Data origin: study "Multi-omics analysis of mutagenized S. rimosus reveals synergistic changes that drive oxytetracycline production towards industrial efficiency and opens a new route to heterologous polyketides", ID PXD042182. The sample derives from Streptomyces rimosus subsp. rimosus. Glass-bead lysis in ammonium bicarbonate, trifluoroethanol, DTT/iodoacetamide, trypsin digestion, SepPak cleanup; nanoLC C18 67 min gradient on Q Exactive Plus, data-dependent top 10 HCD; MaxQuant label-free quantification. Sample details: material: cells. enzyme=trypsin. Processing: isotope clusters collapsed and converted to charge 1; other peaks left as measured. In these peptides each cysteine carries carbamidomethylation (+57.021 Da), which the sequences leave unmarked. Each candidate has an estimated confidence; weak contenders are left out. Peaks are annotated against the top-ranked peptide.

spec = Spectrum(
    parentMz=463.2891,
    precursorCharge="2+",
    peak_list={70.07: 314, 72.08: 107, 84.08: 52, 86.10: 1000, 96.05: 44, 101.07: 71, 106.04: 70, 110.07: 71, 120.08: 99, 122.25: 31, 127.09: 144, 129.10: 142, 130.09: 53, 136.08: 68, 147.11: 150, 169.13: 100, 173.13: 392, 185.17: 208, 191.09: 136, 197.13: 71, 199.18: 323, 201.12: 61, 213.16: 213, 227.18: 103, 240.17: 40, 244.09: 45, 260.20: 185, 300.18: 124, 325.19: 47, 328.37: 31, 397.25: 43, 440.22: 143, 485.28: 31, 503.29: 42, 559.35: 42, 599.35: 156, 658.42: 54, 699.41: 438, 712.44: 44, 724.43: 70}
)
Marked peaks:
- imm. P, 70.07
- imm. V, 72.08
- imm. K-NH3, 84.08
- imm. L/I, 86.10
- imm. Q, 101.07
- y1-H2O+, 129.10
- y1-NH3+, 130.09
- y1+, 147.11
- internal PV-CO, 169.13
- internal PV, 197.13
- a2+, 199.18
- b2+, 227.18
- internal QD, 244.09
- y2+, 260.20
- internal PVQ, 325.19
- internal PVQD, 440.22
- y4-H2O+, 485.28
- y4+, 503.29
- y6+, 699.41
Hits:
#1 LLPVQDLK, near certain, 98%
Elemental formula: C43H76N10O12
Precursor mass error: -0.8 ppm
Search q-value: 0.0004
Neutral mass: 924.564 Da
Stretches of unproven order: P3-V4, Q5-D6